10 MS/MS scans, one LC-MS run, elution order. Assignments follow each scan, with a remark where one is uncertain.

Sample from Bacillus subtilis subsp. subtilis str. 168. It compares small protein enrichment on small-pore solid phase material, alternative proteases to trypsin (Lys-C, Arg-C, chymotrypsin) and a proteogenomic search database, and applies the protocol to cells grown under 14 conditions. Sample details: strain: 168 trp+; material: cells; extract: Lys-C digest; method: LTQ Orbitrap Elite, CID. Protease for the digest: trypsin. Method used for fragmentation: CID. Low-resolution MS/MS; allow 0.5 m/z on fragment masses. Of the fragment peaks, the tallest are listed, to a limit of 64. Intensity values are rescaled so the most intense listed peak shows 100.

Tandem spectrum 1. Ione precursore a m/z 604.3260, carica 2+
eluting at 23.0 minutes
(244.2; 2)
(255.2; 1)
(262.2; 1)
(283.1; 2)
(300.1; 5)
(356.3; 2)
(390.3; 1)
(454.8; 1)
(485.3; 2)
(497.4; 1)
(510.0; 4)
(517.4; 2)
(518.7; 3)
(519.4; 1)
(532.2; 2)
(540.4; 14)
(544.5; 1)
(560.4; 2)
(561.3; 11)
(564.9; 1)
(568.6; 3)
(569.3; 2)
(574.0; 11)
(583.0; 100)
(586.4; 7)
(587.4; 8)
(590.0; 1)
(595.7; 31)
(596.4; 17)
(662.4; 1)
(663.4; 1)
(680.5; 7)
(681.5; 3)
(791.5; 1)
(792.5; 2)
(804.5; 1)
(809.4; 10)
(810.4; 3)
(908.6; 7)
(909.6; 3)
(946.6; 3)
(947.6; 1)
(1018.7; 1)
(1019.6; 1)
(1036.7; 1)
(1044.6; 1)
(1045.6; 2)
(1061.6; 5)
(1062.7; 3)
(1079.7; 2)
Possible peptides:
- AGK(+43.01)VEYRVDK | 45%
- (+43.01)-AGKVEYRVDK | 40%
Organism: Bacillus subtilis
Fragment matches, assuming the first:
(244.2; 2) <?>
(255.2; 1) <?>
(262.2; 1) <?>
(283.1; 2) <?>
(300.1; 5) <b3>
(356.3; 2) <?>
(390.3; 1) <?>
(454.8; 1) <?>
(485.3; 2) <?>
(497.4; 1) <?>
(510.0; 4) <?>
(517.4; 2) <y4>
(518.7; 3) <?>
(519.4; 1) <?>
(532.2; 2) <?>
(540.4; 14) <y8^2>
(544.5; 1) <?>
(560.4; 2) <?>
(561.3; 11) <?>
(564.9; 1) <?>
(568.6; 3) <?>
(569.3; 2) <?>
(574.0; 11) <?>
(583.0; 100) <?>
(586.4; 7) <?>
(587.4; 8) <?>
(590.0; 1) <?>
(595.7; 31) <p-H2O^2>
(596.4; 17) <?>
(662.4; 1) <?>
(663.4; 1) <?>
(680.5; 7) <y5>
(681.5; 3) <y5+i>
(791.5; 1) <?>
(792.5; 2) <?>
(804.5; 1) <?>
(809.4; 10) <y6>
(810.4; 3) <y6+i>
(908.6; 7) <y7>
(909.6; 3) <y7+i>
(946.6; 3) <b8>
(947.6; 1) <b8+i>
(1018.7; 1) <?>
(1019.6; 1) <?>
(1036.7; 1) <?>
(1044.6; 1) <?>
(1045.6; 2) <?>
(1061.6; 5) <b9>
(1062.7; 3) <?>
(1079.7; 2) <?>

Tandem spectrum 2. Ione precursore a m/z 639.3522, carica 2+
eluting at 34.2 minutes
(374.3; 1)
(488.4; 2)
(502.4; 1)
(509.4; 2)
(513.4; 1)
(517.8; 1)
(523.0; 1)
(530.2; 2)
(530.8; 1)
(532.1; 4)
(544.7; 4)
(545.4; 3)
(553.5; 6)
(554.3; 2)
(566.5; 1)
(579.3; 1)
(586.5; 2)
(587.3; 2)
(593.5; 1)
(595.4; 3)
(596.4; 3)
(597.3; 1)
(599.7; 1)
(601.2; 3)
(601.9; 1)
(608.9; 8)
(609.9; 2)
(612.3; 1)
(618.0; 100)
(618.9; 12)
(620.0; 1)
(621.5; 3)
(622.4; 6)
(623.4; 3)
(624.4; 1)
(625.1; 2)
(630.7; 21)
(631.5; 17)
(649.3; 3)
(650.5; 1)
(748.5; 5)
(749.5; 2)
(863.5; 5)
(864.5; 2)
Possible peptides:
- (+43.01)-TAAKDVFQARK | 50%
- TAAK(+43.01)DVFQARK | 35%
Organism: Bacillus subtilis
Fragment matches, assuming the first:
(374.3; 1) <?>
(488.4; 2) <?>
(502.4; 1) <?>
(509.4; 2) <?>
(513.4; 1) <?>
(517.8; 1) <?>
(523.0; 1) <?>
(530.2; 2) <?>
(530.8; 1) <?>
(532.1; 4) <?>
(544.7; 4) <?>
(545.4; 3) <?>
(553.5; 6) <?>
(554.3; 2) <?>
(566.5; 1) <?>
(579.3; 1) <?>
(586.5; 2) <?>
(587.3; 2) <?>
(593.5; 1) <?>
(595.4; 3) <?>
(596.4; 3) <?>
(597.3; 1) <?>
(599.7; 1) <?>
(601.2; 3) <?>
(601.9; 1) <?>
(608.9; 8) <?>
(609.9; 2) <?>
(612.3; 1) <?>
(618.0; 100) <?>
(618.9; 12) <?>
(620.0; 1) <?>
(621.5; 3) <?>
(622.4; 6) <?>
(623.4; 3) <?>
(624.4; 1) <?>
(625.1; 2) <?>
(630.7; 21) <?>
(631.5; 17) <?>
(649.3; 3) <y5>
(650.5; 1) <y5+i>
(748.5; 5) <?>
(749.5; 2) <?>
(863.5; 5) <y7>
(864.5; 2) <y7+i>

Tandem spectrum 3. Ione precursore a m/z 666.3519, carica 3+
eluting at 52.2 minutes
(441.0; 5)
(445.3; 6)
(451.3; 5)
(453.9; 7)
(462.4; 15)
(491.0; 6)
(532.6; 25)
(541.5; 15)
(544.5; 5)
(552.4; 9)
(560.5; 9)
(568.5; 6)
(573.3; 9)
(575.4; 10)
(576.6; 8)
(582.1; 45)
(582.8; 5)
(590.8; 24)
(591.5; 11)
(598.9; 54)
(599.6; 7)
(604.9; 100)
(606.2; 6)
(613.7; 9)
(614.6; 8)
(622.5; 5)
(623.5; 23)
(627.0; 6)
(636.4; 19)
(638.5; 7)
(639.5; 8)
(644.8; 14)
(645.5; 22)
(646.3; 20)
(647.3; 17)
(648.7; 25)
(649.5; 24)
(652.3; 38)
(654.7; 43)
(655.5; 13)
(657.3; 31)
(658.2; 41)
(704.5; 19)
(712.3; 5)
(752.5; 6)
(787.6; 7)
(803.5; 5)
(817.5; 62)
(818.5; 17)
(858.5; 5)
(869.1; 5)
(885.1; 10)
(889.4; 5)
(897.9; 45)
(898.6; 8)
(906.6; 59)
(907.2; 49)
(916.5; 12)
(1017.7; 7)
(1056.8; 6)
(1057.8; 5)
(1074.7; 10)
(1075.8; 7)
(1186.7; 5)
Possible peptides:
- ANPNRQAK(+43.01)GTVIEAELDK | 40%
Fragment matches:
(441.0; 5) <?>
(445.3; 6) <?>
(451.3; 5) <?>
(453.9; 7) <?>
(462.4; 15) <b8^2>
(491.0; 6) <b9^2>
(532.6; 25) <?>
(541.5; 15) <b10^2>
(544.5; 5) <?>
(552.4; 9) <?>
(560.5; 9) <?>
(568.5; 6) <?>
(573.3; 9) <?>
(575.4; 10) <y5>
(576.6; 8) <?>
(582.1; 45) <b11-H2O^2>
(582.8; 5) <?>
(590.8; 24) <b11^2>
(591.5; 11) <?>
(598.9; 54) <?>
(599.6; 7) <?>
(604.9; 100) <y16^3>
(606.2; 6) <?>
(613.7; 9) <?>
(614.6; 8) <?>
(622.5; 5) <?>
(623.5; 23) <y11^2>
(627.0; 6) <?>
(636.4; 19) <?>
(638.5; 7) <?>
(639.5; 8) <?>
(644.8; 14) <?>
(645.5; 22) <?>
(646.3; 20) <?>
(647.3; 17) <?>
(648.7; 25) <?>
(649.5; 24) <?>
(652.3; 38) <?>
(654.7; 43) <?>
(655.5; 13) <?>
(657.3; 31) <?>
(658.2; 41) <?>
(704.5; 19) <y6>
(712.3; 5) <?>
(752.5; 6) <b7>
(787.6; 7) <?>
(803.5; 5) <?>
(817.5; 62) <y7>
(818.5; 17) <y7+i>
(858.5; 5) <?>
(869.1; 5) <?>
(885.1; 10) <?>
(889.4; 5) <?>
(897.9; 45) <?>
(898.6; 8) <?>
(906.6; 59) <y16^2>
(907.2; 49) <?>
(916.5; 12) <y8>
(1017.7; 7) <y9>
(1056.8; 6) <?>
(1057.8; 5) <?>
(1074.7; 10) <y10>
(1075.8; 7) <y10+i>
(1186.7; 5) <?>

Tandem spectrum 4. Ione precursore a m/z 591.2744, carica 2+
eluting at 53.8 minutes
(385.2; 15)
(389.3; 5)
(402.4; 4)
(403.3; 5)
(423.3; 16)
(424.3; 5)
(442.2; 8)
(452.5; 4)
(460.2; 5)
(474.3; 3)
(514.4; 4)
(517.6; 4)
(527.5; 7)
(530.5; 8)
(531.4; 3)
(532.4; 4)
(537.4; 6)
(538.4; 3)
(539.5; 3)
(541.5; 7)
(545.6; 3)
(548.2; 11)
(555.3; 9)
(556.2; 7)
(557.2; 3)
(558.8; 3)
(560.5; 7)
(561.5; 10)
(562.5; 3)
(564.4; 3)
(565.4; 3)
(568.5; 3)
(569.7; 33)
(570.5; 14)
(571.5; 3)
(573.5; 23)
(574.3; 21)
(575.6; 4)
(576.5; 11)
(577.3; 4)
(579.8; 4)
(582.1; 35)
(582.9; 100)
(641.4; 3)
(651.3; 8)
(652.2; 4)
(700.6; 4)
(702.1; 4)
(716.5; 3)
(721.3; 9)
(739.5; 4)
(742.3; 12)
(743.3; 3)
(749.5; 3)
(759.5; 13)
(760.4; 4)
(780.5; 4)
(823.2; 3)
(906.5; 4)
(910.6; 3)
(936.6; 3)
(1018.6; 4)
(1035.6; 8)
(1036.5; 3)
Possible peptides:
- (+43.01)-RSDELDFEK | 80%
Fragment matches:
(385.2; 15) <b3-NH3>
(389.3; 5) <?>
(402.4; 4) <b3>
(403.3; 5) <?>
(423.3; 16) <y3>
(424.3; 5) <y3+i>
(442.2; 8) <?>
(452.5; 4) <?>
(460.2; 5) <?>
(474.3; 3) <?>
(514.4; 4) <?>
(517.6; 4) <?>
(527.5; 7) <?>
(530.5; 8) <?>
(531.4; 3) <?>
(532.4; 4) <?>
(537.4; 6) <?>
(538.4; 3) <?>
(539.5; 3) <?>
(541.5; 7) <?>
(545.6; 3) <?>
(548.2; 11) <?>
(555.3; 9) <?>
(556.2; 7) <?>
(557.2; 3) <?>
(558.8; 3) <?>
(560.5; 7) <?>
(561.5; 10) <?>
(562.5; 3) <?>
(564.4; 3) <?>
(565.4; 3) <?>
(568.5; 3) <?>
(569.7; 33) <?>
(570.5; 14) <?>
(571.5; 3) <?>
(573.5; 23) <?>
(574.3; 21) <?>
(575.6; 4) <?>
(576.5; 11) <?>
(577.3; 4) <?>
(579.8; 4) <?>
(582.1; 35) <p-H2O^2>
(582.9; 100) <?>
(641.4; 3) <?>
(651.3; 8) <y5>
(652.2; 4) <y5+i>
(700.6; 4) <?>
(702.1; 4) <?>
(716.5; 3) <?>
(721.3; 9) <?>
(739.5; 4) <?>
(742.3; 12) <b6-NH3>
(743.3; 3) <b6-NH3+i>
(749.5; 3) <?>
(759.5; 13) <b6>
(760.4; 4) <b6+i>
(780.5; 4) <y6>
(823.2; 3) <?>
(906.5; 4) <b7>
(910.6; 3) <?>
(936.6; 3) <?>
(1018.6; 4) <b8-NH3>
(1035.6; 8) <b8>
(1036.5; 3) <b8+i>

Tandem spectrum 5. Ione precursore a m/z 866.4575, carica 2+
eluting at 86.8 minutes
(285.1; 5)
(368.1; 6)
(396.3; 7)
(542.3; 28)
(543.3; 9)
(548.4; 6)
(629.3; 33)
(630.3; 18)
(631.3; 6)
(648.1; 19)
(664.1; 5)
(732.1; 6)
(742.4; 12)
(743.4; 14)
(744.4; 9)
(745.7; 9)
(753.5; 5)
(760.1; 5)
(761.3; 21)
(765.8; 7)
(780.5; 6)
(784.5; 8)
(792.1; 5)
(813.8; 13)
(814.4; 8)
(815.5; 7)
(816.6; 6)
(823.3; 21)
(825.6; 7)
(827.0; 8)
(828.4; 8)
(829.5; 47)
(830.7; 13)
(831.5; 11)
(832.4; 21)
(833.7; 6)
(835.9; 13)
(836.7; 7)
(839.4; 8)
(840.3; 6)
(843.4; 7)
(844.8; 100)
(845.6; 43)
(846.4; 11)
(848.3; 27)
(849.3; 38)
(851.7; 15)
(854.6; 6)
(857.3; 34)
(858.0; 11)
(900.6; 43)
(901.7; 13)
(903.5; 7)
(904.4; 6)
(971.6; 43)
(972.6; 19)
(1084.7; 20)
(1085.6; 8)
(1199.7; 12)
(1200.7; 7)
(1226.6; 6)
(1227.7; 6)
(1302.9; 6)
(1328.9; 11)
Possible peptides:
- (+43.01)-GTTTEDIAASISPGLKK | 40%
Fragment matches:
(285.1; 5) <b3-H2O>
(368.1; 6) <?>
(396.3; 7) <?>
(542.3; 28) <y5>
(543.3; 9) <y5+i>
(548.4; 6) <?>
(629.3; 33) <y6>
(630.3; 18) <?>
(631.3; 6) <?>
(648.1; 19) <b6>
(664.1; 5) <?>
(732.1; 6) <?>
(742.4; 12) <y7>
(743.4; 14) <b7-H2O>
(744.4; 9) <b7-H2O+i>
(745.7; 9) <?>
(753.5; 5) <?>
(760.1; 5) <?>
(761.3; 21) <b7>
(765.8; 7) <y15^2>
(780.5; 6) <?>
(784.5; 8) <?>
(792.1; 5) <?>
(813.8; 13) <?>
(814.4; 8) <?>
(815.5; 7) <?>
(816.6; 6) <?>
(823.3; 21) <?>
(825.6; 7) <?>
(827.0; 8) <?>
(828.4; 8) <?>
(829.5; 47) <y8>
(830.7; 13) <y8+i>
(831.5; 11) <?>
(832.4; 21) <b8>
(833.7; 6) <?>
(835.9; 13) <?>
(836.7; 7) <?>
(839.4; 8) <?>
(840.3; 6) <?>
(843.4; 7) <?>
(844.8; 100) <?>
(845.6; 43) <?>
(846.4; 11) <?>
(848.3; 27) <?>
(849.3; 38) <?>
(851.7; 15) <?>
(854.6; 6) <?>
(857.3; 34) <p-H2O^2>
(858.0; 11) <?>
(900.6; 43) <y9>
(901.7; 13) <y9+i>
(903.5; 7) <b9>
(904.4; 6) <?>
(971.6; 43) <y10>
(972.6; 19) <y10+i>
(1084.7; 20) <y11>
(1085.6; 8) <?>
(1199.7; 12) <y12>
(1200.7; 7) <y12+i>
(1226.6; 6) <?>
(1227.7; 6) <?>
(1302.9; 6) <?>
(1328.9; 11) <y13>

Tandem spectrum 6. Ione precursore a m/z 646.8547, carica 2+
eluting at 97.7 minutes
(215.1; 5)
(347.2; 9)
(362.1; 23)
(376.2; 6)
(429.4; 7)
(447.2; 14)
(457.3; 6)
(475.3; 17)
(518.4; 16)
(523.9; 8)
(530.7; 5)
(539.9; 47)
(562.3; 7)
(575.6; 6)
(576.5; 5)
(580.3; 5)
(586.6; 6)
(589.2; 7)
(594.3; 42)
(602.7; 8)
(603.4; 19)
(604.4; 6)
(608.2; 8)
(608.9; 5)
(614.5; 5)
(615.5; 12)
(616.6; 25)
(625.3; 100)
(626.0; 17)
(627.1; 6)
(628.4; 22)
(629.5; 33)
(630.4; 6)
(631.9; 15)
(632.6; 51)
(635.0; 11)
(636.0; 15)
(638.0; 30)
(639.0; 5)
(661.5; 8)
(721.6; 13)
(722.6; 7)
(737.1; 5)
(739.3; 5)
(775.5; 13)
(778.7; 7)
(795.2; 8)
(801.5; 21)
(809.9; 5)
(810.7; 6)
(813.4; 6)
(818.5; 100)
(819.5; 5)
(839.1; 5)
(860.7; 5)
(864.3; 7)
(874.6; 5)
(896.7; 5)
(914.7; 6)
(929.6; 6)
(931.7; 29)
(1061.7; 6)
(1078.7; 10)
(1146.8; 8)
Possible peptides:
- VDFLWNK(+43.01)TVK | 90%
Calculated monoisotopic mass: 1291.6925 Da
Bond coverage: 7 of 9
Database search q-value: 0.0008
Organism: Bacillus subtilis
Order not shown by the fragments: V1-D2, T8-V9
Fragment matches:
(215.1; 5) <b2>
(347.2; 9) <y3>
(362.1; 23) <b3>
(376.2; 6) <?>
(429.4; 7) <?>
(447.2; 14) <a4>
(457.3; 6) <b4-H2O>
(475.3; 17) <b4>
(518.4; 16) <y4>
(523.9; 8) <?>
(530.7; 5) <?>
(539.9; 47) <y8^2>
(562.3; 7) <?>
(575.6; 6) <?>
(576.5; 5) <?>
(580.3; 5) <?>
(586.6; 6) <?>
(589.2; 7) <?>
(594.3; 42) <?>
(602.7; 8) <?>
(603.4; 19) <?>
(604.4; 6) <?>
(608.2; 8) <?>
(608.9; 5) <?>
(614.5; 5) <y5-H2O>
(615.5; 12) <y5-NH3>
(616.6; 25) <?>
(625.3; 100) <?>
(626.0; 17) <?>
(627.1; 6) <?>
(628.4; 22) <?>
(629.5; 33) <?>
(630.4; 6) <?>
(631.9; 15) <?>
(632.6; 51) <y5>
(635.0; 11) <?>
(636.0; 15) <?>
(638.0; 30) <p-H2O^2>
(639.0; 5) <?>
(661.5; 8) <b5>
(721.6; 13) <?>
(722.6; 7) <?>
(737.1; 5) <?>
(739.3; 5) <?>
(775.5; 13) <b6>
(778.7; 7) <?>
(795.2; 8) <?>
(801.5; 21) <y6-NH3>
(809.9; 5) <?>
(810.7; 6) <?>
(813.4; 6) <?>
(818.5; 100) <y6>
(819.5; 5) <y6+i>
(839.1; 5) <?>
(860.7; 5) <?>
(864.3; 7) <?>
(874.6; 5) <?>
(896.7; 5) <?>
(914.7; 6) <y7-NH3>
(929.6; 6) <b7-NH3>
(931.7; 29) <y7>
(1061.7; 6) <y8-NH3>
(1078.7; 10) <y8>
(1146.8; 8) <b9>

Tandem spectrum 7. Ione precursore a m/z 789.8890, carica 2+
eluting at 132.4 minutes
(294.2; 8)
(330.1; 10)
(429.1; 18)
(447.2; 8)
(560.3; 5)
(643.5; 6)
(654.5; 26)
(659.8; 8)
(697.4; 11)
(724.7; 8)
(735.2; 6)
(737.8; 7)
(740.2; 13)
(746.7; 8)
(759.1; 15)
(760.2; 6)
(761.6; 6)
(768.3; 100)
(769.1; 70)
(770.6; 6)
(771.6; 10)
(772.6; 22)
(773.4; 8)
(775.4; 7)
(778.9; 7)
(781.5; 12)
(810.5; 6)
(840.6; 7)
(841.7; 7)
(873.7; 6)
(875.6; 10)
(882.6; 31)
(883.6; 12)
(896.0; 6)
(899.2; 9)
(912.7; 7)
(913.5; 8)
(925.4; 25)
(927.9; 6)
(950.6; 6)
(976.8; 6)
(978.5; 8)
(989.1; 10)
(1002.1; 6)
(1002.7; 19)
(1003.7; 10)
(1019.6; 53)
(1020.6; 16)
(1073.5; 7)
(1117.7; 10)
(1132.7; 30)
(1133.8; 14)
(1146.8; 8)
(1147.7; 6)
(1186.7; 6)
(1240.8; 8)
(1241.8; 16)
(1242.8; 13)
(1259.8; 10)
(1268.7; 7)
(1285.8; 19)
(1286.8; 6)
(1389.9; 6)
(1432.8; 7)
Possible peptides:
- (+43.01)-GC(+57.02)SVLHLDFNVFK | 85%
Calculated monoisotopic mass: 1577.7660 Da
Bond coverage: 9 of 12
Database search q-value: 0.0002
Organism: Bacillus subtilis
Order not shown by the fragments: C2-V4, F9-N10
Fragment matches:
(294.2; 8) <y2>
(330.1; 10) <b3-H2O>
(429.1; 18) <b4-H2O>
(447.2; 8) <b4>
(560.3; 5) <b5>
(643.5; 6) <?>
(654.5; 26) <y5>
(659.8; 8) <?>
(697.4; 11) <b6>
(724.7; 8) <?>
(735.2; 6) <?>
(737.8; 7) <?>
(740.2; 13) <y12^2>
(746.7; 8) <?>
(759.1; 15) <?>
(760.2; 6) <?>
(761.6; 6) <?>
(768.3; 100) <?>
(769.1; 70) <?>
(770.6; 6) <?>
(771.6; 10) <?>
(772.6; 22) <?>
(773.4; 8) <?>
(775.4; 7) <?>
(778.9; 7) <?>
(781.5; 12) <?>
(810.5; 6) <b7>
(840.6; 7) <?>
(841.7; 7) <?>
(873.7; 6) <?>
(875.6; 10) <?>
(882.6; 31) <y7>
(883.6; 12) <y7+i>
(896.0; 6) <?>
(899.2; 9) <?>
(912.7; 7) <?>
(913.5; 8) <?>
(925.4; 25) <b8>
(927.9; 6) <?>
(950.6; 6) <?>
(976.8; 6) <?>
(978.5; 8) <?>
(989.1; 10) <?>
(1002.1; 6) <?>
(1002.7; 19) <?>
(1003.7; 10) <?>
(1019.6; 53) <y8>
(1020.6; 16) <y8+i>
(1073.5; 7) <?>
(1117.7; 10) <?>
(1132.7; 30) <y9>
(1133.8; 14) <y9+i>
(1146.8; 8) <?>
(1147.7; 6) <?>
(1186.7; 6) <b10>
(1240.8; 8) <?>
(1241.8; 16) <?>
(1242.8; 13) <?>
(1259.8; 10) <?>
(1268.7; 7) <b11-NH3>
(1285.8; 19) <b11>
(1286.8; 6) <b11+i>
(1389.9; 6) <?>
(1432.8; 7) <b12>

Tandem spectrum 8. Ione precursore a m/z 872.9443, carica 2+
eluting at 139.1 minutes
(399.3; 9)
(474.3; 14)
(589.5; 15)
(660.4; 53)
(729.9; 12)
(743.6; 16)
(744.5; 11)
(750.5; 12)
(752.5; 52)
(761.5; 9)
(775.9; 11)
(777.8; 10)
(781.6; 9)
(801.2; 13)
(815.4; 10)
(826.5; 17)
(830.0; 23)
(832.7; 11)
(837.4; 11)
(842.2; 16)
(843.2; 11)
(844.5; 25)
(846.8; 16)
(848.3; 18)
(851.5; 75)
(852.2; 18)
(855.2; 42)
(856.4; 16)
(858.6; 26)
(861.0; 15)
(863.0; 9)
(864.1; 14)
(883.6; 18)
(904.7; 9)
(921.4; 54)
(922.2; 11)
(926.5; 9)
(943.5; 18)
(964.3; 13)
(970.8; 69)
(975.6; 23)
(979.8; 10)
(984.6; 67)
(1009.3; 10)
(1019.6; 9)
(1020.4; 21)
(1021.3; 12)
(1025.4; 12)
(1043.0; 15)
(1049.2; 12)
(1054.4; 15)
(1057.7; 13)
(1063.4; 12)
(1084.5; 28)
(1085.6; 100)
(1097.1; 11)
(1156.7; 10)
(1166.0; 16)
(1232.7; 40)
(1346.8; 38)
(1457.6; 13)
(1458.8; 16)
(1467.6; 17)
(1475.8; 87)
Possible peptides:
- (+57.02)-LVENFTTMYDTILK | 50%
Fragment matches:
(399.3; 9) <b3>
(474.3; 14) <y4>
(589.5; 15) <y5>
(660.4; 53) <b5>
(729.9; 12) <?>
(743.6; 16) <?>
(744.5; 11) <?>
(750.5; 12) <?>
(752.5; 52) <y6>
(761.5; 9) <b6>
(775.9; 11) <?>
(777.8; 10) <?>
(781.6; 9) <?>
(801.2; 13) <?>
(815.4; 10) <?>
(826.5; 17) <?>
(830.0; 23) <?>
(832.7; 11) <?>
(837.4; 11) <?>
(842.2; 16) <?>
(843.2; 11) <?>
(844.5; 25) <b7-H2O>
(846.8; 16) <?>
(848.3; 18) <?>
(851.5; 75) <?>
(852.2; 18) <?>
(855.2; 42) <?>
(856.4; 16) <?>
(858.6; 26) <?>
(861.0; 15) <?>
(863.0; 9) <?>
(864.1; 14) <p-H2O^2>
(883.6; 18) <y7>
(904.7; 9) <?>
(921.4; 54) <?>
(922.2; 11) <?>
(926.5; 9) <?>
(943.5; 18) <?>
(964.3; 13) <?>
(970.8; 69) <?>
(975.6; 23) <b8-H2O>
(979.8; 10) <?>
(984.6; 67) <y8>
(1009.3; 10) <?>
(1019.6; 9) <?>
(1020.4; 21) <?>
(1021.3; 12) <?>
(1025.4; 12) <?>
(1043.0; 15) <?>
(1049.2; 12) <?>
(1054.4; 15) <?>
(1057.7; 13) <?>
(1063.4; 12) <?>
(1084.5; 28) <?>
(1085.6; 100) <y9>
(1097.1; 11) <?>
(1156.7; 10) <b9>
(1166.0; 16) <?>
(1232.7; 40) <y10>
(1346.8; 38) <y11>
(1457.6; 13) <?>
(1458.8; 16) <?>
(1467.6; 17) <?>
(1475.8; 87) <y12>

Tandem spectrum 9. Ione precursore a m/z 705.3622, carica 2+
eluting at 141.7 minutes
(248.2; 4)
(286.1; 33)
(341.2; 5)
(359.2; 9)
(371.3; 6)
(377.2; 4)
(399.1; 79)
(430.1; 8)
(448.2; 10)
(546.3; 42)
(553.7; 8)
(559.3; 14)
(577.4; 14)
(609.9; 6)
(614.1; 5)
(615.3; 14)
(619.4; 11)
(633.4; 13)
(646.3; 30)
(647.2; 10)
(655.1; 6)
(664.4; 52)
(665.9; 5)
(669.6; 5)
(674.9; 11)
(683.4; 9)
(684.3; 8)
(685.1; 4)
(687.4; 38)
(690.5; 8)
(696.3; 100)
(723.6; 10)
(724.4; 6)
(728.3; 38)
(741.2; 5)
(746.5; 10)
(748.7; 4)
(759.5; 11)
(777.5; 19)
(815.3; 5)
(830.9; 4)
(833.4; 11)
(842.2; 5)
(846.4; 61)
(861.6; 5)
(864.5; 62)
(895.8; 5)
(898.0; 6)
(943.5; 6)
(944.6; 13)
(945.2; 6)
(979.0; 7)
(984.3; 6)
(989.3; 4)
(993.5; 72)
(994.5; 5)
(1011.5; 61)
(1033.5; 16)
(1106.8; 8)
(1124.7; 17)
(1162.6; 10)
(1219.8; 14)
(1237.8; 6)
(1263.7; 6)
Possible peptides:
- (+43.01)-ELLFSLSEAETK | 90%
Calculated monoisotopic mass: 1408.7086 Da
Bond coverage: 11 of 11
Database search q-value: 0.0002
Organism: Bacillus subtilis
Order not shown by the fragments: none
Fragment matches:
(248.2; 4) <y2>
(286.1; 33) <b2>
(341.2; 5) <?>
(359.2; 9) <y3-H2O>
(371.3; 6) <a3>
(377.2; 4) <y3>
(399.1; 79) <b3>
(430.1; 8) <?>
(448.2; 10) <y4>
(546.3; 42) <b4>
(553.7; 8) <?>
(559.3; 14) <y5-H2O>
(577.4; 14) <y5>
(609.9; 6) <?>
(614.1; 5) <?>
(615.3; 14) <b5-H2O>
(619.4; 11) <y11^2>
(633.4; 13) <b5>
(646.3; 30) <y6-H2O>
(647.2; 10) <y6-H2O+i>
(655.1; 6) <?>
(664.4; 52) <y6>
(665.9; 5) <?>
(669.6; 5) <?>
(674.9; 11) <?>
(683.4; 9) <?>
(684.3; 8) <?>
(685.1; 4) <?>
(687.4; 38) <?>
(690.5; 8) <?>
(696.3; 100) <p-H2O^2>
(723.6; 10) <?>
(724.4; 6) <?>
(728.3; 38) <b6-H2O>
(741.2; 5) <?>
(746.5; 10) <b6>
(748.7; 4) <?>
(759.5; 11) <y7-H2O>
(777.5; 19) <y7>
(815.3; 5) <?>
(830.9; 4) <?>
(833.4; 11) <b7>
(842.2; 5) <?>
(846.4; 61) <?>
(861.6; 5) <?>
(864.5; 62) <y8>
(895.8; 5) <?>
(898.0; 6) <?>
(943.5; 6) <?>
(944.6; 13) <b8-H2O>
(945.2; 6) <?>
(979.0; 7) <?>
(984.3; 6) <?>
(989.3; 4) <?>
(993.5; 72) <?>
(994.5; 5) <?>
(1011.5; 61) <y9>
(1033.5; 16) <b9>
(1106.8; 8) <?>
(1124.7; 17) <y10>
(1162.6; 10) <b10>
(1219.8; 14) <?>
(1237.8; 6) <y11>
(1263.7; 6) <b11>

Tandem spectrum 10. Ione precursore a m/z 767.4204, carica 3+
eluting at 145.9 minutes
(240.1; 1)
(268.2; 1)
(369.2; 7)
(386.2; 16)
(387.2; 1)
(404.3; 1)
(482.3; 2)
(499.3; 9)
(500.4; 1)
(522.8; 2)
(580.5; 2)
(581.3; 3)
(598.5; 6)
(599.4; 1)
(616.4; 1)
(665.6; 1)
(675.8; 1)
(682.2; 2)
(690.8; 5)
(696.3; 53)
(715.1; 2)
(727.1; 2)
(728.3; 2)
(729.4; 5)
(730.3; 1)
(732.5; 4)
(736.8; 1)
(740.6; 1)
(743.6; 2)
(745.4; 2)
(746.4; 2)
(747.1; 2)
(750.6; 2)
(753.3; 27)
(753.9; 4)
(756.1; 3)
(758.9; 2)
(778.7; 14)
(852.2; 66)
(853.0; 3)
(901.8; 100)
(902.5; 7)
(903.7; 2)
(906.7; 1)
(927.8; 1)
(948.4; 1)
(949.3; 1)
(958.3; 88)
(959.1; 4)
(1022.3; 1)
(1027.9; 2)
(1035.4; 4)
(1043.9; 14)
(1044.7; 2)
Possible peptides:
- (+43.01)-DVKIVFPEGLDERILEAVSK | 60%
- DVK(+43.01)IVFPEGLDERILEAVSK | 30%
Organism: Bacillus subtilis
Fragment matches, assuming the first:
(240.1; 1) <?>
(268.2; 1) <?>
(369.2; 7) <b3-NH3>
(386.2; 16) <b3>
(387.2; 1) <b3+i>
(404.3; 1) <?>
(482.3; 2) <b4-NH3>
(499.3; 9) <b4>
(500.4; 1) <b4+i>
(522.8; 2) <?>
(580.5; 2) <?>
(581.3; 3) <b5-NH3>
(598.5; 6) <b5>
(599.4; 1) <b5+i>
(616.4; 1) <?>
(665.6; 1) <?>
(675.8; 1) <?>
(682.2; 2) <?>
(690.8; 5) <?>
(696.3; 53) <?>
(715.1; 2) <?>
(727.1; 2) <?>
(728.3; 2) <b6-NH3>
(729.4; 5) <?>
(730.3; 1) <?>
(732.5; 4) <?>
(736.8; 1) <?>
(740.6; 1) <?>
(743.6; 2) <?>
(745.4; 2) <b6>
(746.4; 2) <?>
(747.1; 2) <?>
(750.6; 2) <?>
(753.3; 27) <?>
(753.9; 4) <?>
(756.1; 3) <?>
(758.9; 2) <?>
(778.7; 14) <y14^2>
(852.2; 66) <y15^2>
(853.0; 3) <?>
(901.8; 100) <y16^2>
(902.5; 7) <?>
(903.7; 2) <?>
(906.7; 1) <?>
(927.8; 1) <?>
(948.4; 1) <?>
(949.3; 1) <?>
(958.3; 88) <y17^2>
(959.1; 4) <?>
(1022.3; 1) <?>
(1027.9; 2) <?>
(1035.4; 4) <?>
(1043.9; 14) <?>
(1044.7; 2) <?>